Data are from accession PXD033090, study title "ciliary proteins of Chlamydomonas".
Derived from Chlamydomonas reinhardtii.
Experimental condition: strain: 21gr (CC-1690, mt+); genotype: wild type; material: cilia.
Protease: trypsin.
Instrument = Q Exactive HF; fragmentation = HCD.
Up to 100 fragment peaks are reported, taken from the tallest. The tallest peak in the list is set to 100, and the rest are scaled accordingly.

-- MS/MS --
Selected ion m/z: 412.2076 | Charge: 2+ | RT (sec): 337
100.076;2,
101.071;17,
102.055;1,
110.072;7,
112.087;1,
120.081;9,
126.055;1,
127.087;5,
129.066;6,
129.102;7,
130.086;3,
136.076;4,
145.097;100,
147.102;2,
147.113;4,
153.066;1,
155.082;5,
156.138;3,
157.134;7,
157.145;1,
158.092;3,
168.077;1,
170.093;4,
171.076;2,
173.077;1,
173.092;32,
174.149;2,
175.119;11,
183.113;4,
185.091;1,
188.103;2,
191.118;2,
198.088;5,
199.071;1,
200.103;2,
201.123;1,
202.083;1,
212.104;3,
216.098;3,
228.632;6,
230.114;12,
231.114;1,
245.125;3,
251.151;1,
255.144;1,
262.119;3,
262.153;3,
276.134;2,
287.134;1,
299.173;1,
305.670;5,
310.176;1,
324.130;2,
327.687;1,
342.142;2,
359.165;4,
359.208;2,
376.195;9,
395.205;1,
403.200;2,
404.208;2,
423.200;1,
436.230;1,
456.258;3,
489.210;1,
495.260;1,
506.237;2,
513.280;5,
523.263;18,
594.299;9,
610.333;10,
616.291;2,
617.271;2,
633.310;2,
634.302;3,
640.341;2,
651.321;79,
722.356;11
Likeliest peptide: TAGAFNSR (confidence 99%)
Molecular formula: C34H54N12O12; Error: +2.7 ppm; Share of listed intensity explained: 72%; Bonds covered: 7 of 7; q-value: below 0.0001; Protein's organism: Chlamydomonas reinhardtii; Neutral mass: 822.401 Da
Assigned peaks: 175.119 -> y1 +R; 262.153 -> y2 +S; 376.195 -> y3 +N; 523.263 -> y4 +F; 594.299 -> y5 +A; 651.321 -> y6 +G; 722.356 -> y7 +A; 173.092 -> b2 +TA; 230.114 -> b3 +G; 158.092 -> y1-NH3; 245.125 -> y2-NH3; 359.165 -> y3-NH3; 506.237 -> y4-NH3; 633.310 -> y6-H2O; 155.082 -> b2-H2O; 212.104 -> b3-H2O; 145.097 -> a2; 403.200 -> parent-H2O++; 101.071 -> internal AG-CO; 129.066 -> internal AG; 200.103 -> internal AGA; 202.083 -> internal NS; 262.119 -> internal FN; 276.134 -> internal GAF; 112.087 -> Imm-R-NH3; 120.081 -> Imm-F